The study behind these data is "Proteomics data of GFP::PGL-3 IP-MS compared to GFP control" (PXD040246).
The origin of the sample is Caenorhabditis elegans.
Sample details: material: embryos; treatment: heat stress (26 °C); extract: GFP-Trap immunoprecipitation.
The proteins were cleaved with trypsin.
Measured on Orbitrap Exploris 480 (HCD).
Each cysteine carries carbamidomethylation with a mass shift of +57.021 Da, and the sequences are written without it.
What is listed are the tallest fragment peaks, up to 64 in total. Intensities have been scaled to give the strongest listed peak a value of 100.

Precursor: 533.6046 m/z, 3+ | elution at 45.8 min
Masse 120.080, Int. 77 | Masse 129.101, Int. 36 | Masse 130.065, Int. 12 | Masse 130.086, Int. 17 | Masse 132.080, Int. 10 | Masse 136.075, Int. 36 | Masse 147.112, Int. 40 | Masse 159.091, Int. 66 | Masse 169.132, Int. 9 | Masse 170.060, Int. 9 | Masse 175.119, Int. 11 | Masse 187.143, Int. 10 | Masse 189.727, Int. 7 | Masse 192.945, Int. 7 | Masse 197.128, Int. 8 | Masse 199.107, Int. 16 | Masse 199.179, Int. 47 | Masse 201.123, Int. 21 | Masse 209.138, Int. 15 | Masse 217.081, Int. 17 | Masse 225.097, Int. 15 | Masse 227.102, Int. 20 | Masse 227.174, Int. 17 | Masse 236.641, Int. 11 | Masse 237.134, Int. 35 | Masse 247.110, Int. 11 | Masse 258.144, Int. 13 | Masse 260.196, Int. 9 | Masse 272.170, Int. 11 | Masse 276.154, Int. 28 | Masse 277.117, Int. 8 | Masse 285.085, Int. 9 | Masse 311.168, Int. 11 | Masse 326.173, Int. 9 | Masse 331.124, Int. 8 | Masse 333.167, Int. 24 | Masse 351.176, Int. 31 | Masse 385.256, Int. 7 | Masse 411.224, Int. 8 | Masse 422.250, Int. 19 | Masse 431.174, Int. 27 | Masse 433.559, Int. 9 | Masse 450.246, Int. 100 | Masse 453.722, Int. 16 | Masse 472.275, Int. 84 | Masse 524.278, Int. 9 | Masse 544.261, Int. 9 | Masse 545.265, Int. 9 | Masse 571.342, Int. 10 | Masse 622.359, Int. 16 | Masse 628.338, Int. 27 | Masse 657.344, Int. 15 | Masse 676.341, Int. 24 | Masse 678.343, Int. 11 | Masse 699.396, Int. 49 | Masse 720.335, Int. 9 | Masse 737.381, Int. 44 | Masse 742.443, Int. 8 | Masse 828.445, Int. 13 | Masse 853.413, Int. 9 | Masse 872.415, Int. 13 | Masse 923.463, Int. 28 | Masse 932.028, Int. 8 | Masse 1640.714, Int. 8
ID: HVNVPEWDTNFLK, secure
Modified residues: none
Calculated monoisotopic mass: 1597.7889 Da
Explained intensity: 52%
Bonds covered: 8 of 12
Peak identities:
147.112	y1
260.196	y2
622.359	y5
737.381	y6
923.463	y7
237.134	b2
351.176	b3
450.246	b4
676.341	b6
129.101	y1-H2O
130.086	y1-NH3
453.722	y7-NH3²⁺
333.167	b3-H2O
209.138	a2
422.250	a4
169.132	internal-VP-CO
197.128	internal-VP
199.107	internal-PE-CO
217.081	internal-DT
227.102	internal-PE
311.168	internal-NVP
331.124	internal-DTN
120.080	imm F
159.091	imm W